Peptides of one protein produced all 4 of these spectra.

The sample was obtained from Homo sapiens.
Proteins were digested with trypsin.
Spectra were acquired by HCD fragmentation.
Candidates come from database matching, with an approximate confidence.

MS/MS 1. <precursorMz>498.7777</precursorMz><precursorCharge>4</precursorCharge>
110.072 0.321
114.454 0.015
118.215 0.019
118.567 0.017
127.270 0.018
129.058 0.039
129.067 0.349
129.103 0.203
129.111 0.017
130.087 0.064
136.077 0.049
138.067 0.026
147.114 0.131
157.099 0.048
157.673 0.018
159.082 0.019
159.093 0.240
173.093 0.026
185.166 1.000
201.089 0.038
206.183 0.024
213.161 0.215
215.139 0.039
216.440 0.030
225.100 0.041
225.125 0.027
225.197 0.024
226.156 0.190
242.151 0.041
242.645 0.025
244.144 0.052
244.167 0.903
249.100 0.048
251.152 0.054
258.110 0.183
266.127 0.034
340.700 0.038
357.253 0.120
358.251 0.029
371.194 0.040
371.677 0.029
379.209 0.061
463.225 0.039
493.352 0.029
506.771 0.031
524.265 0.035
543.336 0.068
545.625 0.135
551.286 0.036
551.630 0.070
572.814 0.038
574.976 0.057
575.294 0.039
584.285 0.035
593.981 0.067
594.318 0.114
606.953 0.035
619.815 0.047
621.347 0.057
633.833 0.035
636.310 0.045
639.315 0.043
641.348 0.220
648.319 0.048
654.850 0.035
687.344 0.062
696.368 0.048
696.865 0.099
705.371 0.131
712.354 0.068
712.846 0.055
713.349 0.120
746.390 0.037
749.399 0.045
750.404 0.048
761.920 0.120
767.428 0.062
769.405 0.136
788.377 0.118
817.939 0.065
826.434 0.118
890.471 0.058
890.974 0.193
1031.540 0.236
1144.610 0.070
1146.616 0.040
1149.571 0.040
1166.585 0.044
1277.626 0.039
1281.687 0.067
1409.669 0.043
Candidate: IVGAELQHITYSHWLPK [99%]
Peak annotations:
m/z 110.072: Imm-H
m/z 129.067: int(GA)
m/z 129.103: y1-H2O
m/z 130.087: y1-NH3
m/z 136.077: Imm-Y
m/z 147.114: y1
m/z 157.099: int(VG)
m/z 159.093: Imm-W
m/z 173.093: int(AE-CO)
m/z 185.166: a2
m/z 201.089: int(AE)
m/z 213.161: b2
m/z 215.139: int(IT)
m/z 225.100: int(SH)
m/z 226.156: y2-H2O
m/z 242.151: int(LQ)
m/z 244.167: y2
m/z 251.152: int(HI)
m/z 258.110: int(GAE)
m/z 266.127: int(QH)
m/z 340.700: y5 2+
m/z 357.253: y3
m/z 371.194: int(ELQ)
m/z 379.209: int(LQH)
m/z 524.265: int(SHWL)
m/z 543.336: y4
m/z 551.286: y13 3+
m/z 572.814: y9 2+
m/z 574.976: y14 3+
m/z 593.981: y15 3+
m/z 594.318: y15 3+ M+1
m/z 641.348: y10 2+
m/z 696.368: y11-H2O 2+
m/z 696.865: y11-NH3 2+
m/z 705.371: y11 2+
m/z 750.404: y6-NH3
m/z 761.920: y12 2+
m/z 767.428: y6
m/z 817.939: y13-NH3 2+
m/z 826.434: y13 2+
m/z 890.471: y15 2+
m/z 1031.540: y8
m/z 1144.610: y9
m/z 1281.687: y10

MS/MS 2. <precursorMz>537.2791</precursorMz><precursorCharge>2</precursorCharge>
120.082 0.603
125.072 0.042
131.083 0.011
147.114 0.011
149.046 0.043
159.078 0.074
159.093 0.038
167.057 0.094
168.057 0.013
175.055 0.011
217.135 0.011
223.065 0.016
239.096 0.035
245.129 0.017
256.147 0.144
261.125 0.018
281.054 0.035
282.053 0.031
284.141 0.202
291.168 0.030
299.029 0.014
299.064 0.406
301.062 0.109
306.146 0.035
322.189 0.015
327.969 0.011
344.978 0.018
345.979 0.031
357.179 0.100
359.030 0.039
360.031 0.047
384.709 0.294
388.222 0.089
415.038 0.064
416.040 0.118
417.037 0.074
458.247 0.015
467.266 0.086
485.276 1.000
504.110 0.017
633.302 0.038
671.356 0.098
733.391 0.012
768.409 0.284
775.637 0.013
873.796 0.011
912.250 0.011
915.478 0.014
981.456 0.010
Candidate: TGFPWPPSGK [99%]
Peak annotations:
m/z 120.082: Imm-F
m/z 131.083: a2
m/z 147.114: y1
m/z 159.078: b2
m/z 159.093: Imm-W
m/z 217.135: int(FP-CO)
m/z 245.129: int(FP)
m/z 256.147: int(PW-CO)
m/z 284.141: int(PW)
m/z 291.168: y3
m/z 306.146: b3
m/z 384.709: y7 2+
m/z 388.222: y4
m/z 458.247: y8 2+
m/z 467.266: y5-H2O
m/z 485.276: y5
m/z 671.356: y6
m/z 768.409: y7
m/z 915.478: y8

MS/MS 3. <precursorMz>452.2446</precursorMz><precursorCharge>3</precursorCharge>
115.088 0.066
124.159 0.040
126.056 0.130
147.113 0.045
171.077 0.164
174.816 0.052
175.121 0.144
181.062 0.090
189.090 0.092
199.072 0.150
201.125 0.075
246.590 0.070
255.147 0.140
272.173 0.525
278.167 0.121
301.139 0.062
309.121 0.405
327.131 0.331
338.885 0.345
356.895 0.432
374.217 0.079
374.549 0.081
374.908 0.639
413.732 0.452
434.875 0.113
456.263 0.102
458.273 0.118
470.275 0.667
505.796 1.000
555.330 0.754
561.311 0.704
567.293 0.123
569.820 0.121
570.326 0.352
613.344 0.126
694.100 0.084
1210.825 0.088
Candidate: ESQALRDPSVPR [99%]
Peak annotations:
m/z 175.121: y1
m/z 189.090: a2
m/z 199.072: b2-H2O
m/z 255.147: y2-NH3
m/z 272.173: y2
m/z 278.167: y5 2+
m/z 327.131: b3-H2O
m/z 413.732: y7 2+
m/z 456.263: int(ALRD)
m/z 458.273: y4
m/z 470.275: y8 2+
m/z 505.796: y9 2+
m/z 555.330: y5
m/z 561.311: y10-NH3 2+
m/z 569.820: y10 2+
m/z 613.344: y11 2+

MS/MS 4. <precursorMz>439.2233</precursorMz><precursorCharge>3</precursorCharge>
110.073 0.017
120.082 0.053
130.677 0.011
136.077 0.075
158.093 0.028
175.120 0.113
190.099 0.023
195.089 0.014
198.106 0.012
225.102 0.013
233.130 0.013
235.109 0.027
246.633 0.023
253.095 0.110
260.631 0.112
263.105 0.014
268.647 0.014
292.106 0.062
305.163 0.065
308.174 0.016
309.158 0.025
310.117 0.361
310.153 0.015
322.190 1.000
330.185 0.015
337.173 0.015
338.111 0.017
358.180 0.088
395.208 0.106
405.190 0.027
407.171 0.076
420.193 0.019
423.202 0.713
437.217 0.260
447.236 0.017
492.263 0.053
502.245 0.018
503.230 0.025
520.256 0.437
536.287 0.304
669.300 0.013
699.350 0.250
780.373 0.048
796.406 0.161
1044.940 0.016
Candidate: DHGIPPYVDFR [99%]
Peak annotations:
m/z 110.073: Imm-H
m/z 120.082: Imm-F
m/z 136.077: Imm-Y
m/z 158.093: y1-NH3
m/z 175.120: y1
m/z 195.089: int(HG)
m/z 225.102: a2
m/z 235.109: int(DF-CO)
m/z 253.095: b2
m/z 260.631: b5 2+
m/z 263.105: int(DF)
m/z 268.647: y4 2+
m/z 292.106: b3-H2O
m/z 305.163: y2-NH3
m/z 308.174: int(HGI)
m/z 309.158: b6 2+
m/z 310.117: b3
m/z 322.190: y2
m/z 358.180: int(PPY)
m/z 395.208: a4
m/z 405.190: b4-H2O
m/z 420.193: y3-NH3
m/z 423.202: b4
m/z 437.217: y3
m/z 447.236: y7 2+
m/z 492.263: a5
m/z 502.245: b5-H2O
m/z 520.256: b5
m/z 536.287: y4
m/z 699.350: y5
m/z 780.373: b7
m/z 796.406: y6

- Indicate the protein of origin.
  Probable oxidoreductase PXDNL (PXDNL, A1KZ92).

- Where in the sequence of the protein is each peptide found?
  ESQALRDPSVPR (906-917), TGFPWPPSGK (922-931), IVGAELQHITYSHWLPK (1004-1020), DHGIPPYVDFR (1147-1157).

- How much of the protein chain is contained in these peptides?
  50/1463 residues (3%).